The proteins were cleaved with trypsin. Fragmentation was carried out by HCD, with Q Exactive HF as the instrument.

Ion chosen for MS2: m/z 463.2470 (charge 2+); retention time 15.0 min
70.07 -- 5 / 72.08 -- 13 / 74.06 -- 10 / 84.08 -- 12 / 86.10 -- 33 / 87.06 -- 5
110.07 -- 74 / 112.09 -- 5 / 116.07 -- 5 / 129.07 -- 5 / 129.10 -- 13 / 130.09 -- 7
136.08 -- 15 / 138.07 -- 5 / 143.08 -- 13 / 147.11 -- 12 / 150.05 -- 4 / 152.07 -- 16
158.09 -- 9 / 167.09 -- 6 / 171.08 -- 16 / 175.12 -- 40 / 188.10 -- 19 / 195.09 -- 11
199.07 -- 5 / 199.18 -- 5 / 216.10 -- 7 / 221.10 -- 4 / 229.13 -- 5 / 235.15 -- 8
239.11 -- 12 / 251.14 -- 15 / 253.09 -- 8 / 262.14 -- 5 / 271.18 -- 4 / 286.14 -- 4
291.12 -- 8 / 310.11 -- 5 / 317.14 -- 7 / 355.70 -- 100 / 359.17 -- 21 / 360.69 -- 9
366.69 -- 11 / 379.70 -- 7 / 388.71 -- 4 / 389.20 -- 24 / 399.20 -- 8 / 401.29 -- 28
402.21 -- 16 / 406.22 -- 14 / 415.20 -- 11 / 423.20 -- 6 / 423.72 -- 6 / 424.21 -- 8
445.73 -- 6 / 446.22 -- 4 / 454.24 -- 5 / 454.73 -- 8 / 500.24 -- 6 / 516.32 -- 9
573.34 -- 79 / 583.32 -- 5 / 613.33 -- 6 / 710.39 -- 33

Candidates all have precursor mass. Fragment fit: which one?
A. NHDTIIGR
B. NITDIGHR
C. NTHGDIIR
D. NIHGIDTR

Answer: C
The number of matched b and y ions is 2 for A, 2 for B, 8 for C and 2 for D.

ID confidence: 0.99
Peaks accounted for: [(355.70, "y6(2+)"), (573.34, "y5"), (110.07, "Imm-H"), (175.12, "y1"), (710.39, "y6"), (86.10, "Imm-L/I"), (401.29, "y3"), (188.10, "a2"), (406.22, "y7(2+)"), (239.11, "internal-TH"), (195.09, "internal-HG"), (74.06, "Imm-T"), (516.32, "y4"), (158.09, "y1-NH3"), (454.73, "precursor-NH3(2+)"), (216.10, "b2"), (423.20, "internal-HGDI"), (167.09, "internal-HG-CO"), (454.24, "precursor-H2O(2+)"), (310.11, "internal-HGD"), (112.09, "Imm-R-NH3"), (87.06, "a1"), (199.07, "b2-NH3"), (286.14, "internal-GDI"), (221.10, "internal-TH-H2O"), (271.18, "y2-NH3")]